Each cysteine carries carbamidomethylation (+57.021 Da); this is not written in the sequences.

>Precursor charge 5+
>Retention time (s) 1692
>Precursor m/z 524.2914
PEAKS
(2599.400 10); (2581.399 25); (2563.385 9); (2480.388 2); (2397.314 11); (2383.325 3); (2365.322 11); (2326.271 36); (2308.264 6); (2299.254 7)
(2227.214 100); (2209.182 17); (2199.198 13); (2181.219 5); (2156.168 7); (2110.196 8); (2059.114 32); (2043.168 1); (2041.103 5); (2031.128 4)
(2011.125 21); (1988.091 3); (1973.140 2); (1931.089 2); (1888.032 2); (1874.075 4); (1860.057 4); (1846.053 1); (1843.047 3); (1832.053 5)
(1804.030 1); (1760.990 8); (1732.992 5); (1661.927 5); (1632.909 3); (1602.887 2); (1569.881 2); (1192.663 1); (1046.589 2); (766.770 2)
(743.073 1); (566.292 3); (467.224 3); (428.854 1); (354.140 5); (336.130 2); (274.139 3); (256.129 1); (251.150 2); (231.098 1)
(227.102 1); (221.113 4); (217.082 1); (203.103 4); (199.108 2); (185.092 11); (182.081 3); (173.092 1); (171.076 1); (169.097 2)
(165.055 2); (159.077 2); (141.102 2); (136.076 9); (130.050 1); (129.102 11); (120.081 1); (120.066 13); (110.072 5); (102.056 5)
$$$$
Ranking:
* TDHLVKTHTRVSVQRTQAPAVATT (almost certain)
Elemental formula: C111H189N37O36; Monoisotopic mass: 2616.4096 Da; Precursor error: +4.2 ppm; Bond coverage: 11 of 23; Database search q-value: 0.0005; Protein: Small ribosomal subunit protein uS5 (Rps2, P25444); Order not fixed by the main ion series: T1-D2, K6-Q17
Fragment matches:
- b20, 2227.214
- b21, 2326.271
- b18, 2059.114
- b20-H2O, 2209.182
- y1, 120.066
- a20, 2199.198
- b22, 2397.314
- b19, 2156.168
- b21-H2O, 2308.264
- b3, 354.140
- b18-H2O, 2041.103
- H immonium, 110.072
- y1-H2O, 102.056
- y2-H2O, 203.103
- a18, 2031.128
- y2, 221.113
- b4, 467.224
- y3-H2O, 274.139
- y22-H2O, 2383.325
- b5, 566.292
- b17, 1988.091
- HL internal, 251.150
- AP internal, 169.097
- AP-CO internal, 141.102
- b3-H2O, 336.130
- y22-NH3++, 1192.663
- AT internal, 173.092
- b2, 217.082
- b20+++, 743.073

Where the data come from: The sample material stems from Mus musculus. Peptides analyzed as is, no protease digest. Instrument | Q Exactive.